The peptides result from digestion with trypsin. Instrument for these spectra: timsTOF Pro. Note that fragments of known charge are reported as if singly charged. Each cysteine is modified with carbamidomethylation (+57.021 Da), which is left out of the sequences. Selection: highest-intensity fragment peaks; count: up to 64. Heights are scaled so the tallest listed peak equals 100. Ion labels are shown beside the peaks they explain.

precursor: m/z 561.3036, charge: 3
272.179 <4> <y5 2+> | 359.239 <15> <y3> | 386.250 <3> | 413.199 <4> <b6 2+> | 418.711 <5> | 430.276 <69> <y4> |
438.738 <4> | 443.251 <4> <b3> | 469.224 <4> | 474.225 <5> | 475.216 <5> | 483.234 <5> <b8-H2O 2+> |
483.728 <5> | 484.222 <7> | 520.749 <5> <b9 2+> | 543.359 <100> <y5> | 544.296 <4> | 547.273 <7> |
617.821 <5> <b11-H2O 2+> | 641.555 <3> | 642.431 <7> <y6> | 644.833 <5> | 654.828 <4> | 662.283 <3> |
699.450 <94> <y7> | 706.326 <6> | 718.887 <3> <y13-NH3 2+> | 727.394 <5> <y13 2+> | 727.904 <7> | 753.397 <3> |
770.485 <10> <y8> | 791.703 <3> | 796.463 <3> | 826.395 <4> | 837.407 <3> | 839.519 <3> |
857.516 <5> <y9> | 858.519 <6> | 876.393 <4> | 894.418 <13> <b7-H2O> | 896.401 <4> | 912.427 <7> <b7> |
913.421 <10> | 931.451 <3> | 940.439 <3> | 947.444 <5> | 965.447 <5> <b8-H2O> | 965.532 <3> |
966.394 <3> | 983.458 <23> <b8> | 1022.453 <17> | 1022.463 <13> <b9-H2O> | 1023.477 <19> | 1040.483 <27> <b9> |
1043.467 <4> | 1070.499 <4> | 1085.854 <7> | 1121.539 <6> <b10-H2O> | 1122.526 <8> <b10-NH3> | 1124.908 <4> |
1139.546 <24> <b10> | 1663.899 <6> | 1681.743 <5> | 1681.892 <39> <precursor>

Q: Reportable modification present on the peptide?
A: Yes, the peptide is modified: hydroxyisobutyrylation on K3.

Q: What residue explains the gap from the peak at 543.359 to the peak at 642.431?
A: Measured gap 99.072 versus residue mass 99.068: a match to valine (V).

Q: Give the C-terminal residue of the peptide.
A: R, arginine.

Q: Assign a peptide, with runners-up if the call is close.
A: EVK(hib)HMNSAGVLAALR (fairly confident, 90%)

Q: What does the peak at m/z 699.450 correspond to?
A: At m/z 699.450 the ion is y7, which denotes the last 7 residues (GVLAALR), charge 1+.

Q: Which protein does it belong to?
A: 3'(2'),5'-bisphosphate nucleotidase 1 (Bpnt1, Q9Z0S1), residues 275 to 289.

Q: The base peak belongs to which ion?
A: m/z 543.359 is due to y5, that is, the last 5 residues (LAALR), charge 1+.

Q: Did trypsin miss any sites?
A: No, none.